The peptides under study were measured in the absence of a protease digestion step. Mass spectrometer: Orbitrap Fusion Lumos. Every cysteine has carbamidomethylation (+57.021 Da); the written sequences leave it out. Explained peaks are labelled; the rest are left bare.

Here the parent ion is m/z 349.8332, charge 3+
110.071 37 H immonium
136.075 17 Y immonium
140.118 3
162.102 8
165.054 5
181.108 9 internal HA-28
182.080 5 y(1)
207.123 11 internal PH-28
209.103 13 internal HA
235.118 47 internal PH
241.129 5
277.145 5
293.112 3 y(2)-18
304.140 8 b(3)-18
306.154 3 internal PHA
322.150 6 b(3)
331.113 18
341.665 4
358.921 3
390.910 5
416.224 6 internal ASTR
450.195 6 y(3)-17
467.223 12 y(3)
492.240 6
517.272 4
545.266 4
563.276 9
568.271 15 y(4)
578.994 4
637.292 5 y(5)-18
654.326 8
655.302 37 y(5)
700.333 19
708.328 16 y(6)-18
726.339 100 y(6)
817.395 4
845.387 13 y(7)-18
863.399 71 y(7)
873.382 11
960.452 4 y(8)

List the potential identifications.
SPHASTREY 99%

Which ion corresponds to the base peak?
The peak at m/z 726.339 is y(6): the last 6 residues (ASTREY), charge 1+.

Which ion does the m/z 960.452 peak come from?
That's y(8) at m/z 960.452, in other words the last 8 residues (PHASTREY), charge 1+.